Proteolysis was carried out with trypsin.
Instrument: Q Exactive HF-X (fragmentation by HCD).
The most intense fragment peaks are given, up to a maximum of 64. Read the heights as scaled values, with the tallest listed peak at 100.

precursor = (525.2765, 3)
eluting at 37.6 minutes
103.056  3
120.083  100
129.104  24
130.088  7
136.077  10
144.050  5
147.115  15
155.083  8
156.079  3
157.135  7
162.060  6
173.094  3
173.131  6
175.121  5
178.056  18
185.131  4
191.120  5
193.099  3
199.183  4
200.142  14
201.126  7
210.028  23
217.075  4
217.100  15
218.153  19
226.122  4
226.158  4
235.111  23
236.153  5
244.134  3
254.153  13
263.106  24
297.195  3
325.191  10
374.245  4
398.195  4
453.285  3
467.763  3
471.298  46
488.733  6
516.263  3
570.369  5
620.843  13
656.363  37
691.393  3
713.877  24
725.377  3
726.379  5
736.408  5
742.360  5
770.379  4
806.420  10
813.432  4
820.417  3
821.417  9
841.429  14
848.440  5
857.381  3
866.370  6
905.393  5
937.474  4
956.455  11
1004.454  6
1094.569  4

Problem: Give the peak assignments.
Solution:
147.12	y(1)+ +K
218.15	y(2)+ +A
374.25	y(4)+ +GV
471.30	y(5)+ +P
236.15	y(5)++
570.37	y(6)+ +V
620.84	y(12)++
656.36	y(13)++ +A
713.88	y(14)++ +D
263.11	b(2)+ +FD
905.39	b(8)+
1004.45	b(9)+ +V
129.10	y(1)-H2O+
130.09	y(1)-NH3+
200.14	y(2)-H2O+
201.13	y(2)-NH3+
235.11	a(2)+
155.08	PG internal
254.15	VPG internal
325.19	PGVA internal
120.08	immonium F

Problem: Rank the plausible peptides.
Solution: FDAGERDNVVPGVAK (very high, 99%)

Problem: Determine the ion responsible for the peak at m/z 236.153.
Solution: The peak at m/z 236.153 is the ion y(5)++, which here means the last 5 residues (PGVAK), charge 2+.

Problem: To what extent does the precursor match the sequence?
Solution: Computed m/z 525.2705, giving +11.5 ppm error.